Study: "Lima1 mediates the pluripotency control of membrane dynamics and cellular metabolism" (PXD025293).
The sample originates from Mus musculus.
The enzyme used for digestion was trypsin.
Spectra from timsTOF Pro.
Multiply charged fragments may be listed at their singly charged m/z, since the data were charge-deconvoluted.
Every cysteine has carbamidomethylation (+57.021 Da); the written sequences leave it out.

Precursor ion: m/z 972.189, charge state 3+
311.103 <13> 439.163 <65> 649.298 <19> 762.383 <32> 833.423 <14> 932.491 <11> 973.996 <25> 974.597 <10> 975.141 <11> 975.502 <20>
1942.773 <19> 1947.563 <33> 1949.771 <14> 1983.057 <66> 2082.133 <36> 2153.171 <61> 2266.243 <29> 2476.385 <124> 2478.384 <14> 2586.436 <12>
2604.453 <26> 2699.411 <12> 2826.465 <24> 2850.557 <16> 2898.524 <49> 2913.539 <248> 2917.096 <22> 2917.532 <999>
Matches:
- M(+15.99)YQPLLAVGTSNGSVLVYHLTSGLLHK (60%)
Neutral mass: 2913.545 Da
Peak assignments: 1983.057 y19 | 2082.133 y20 | 2153.171 y21 | 2266.243 y22 | 2476.385 y24 | 2604.453 y25 | 311.103 b2 | 439.163 b3 | 649.298 b5 | 762.383 b6 | 833.423 b7 | 932.491 b8 | 2586.436 y25-H2O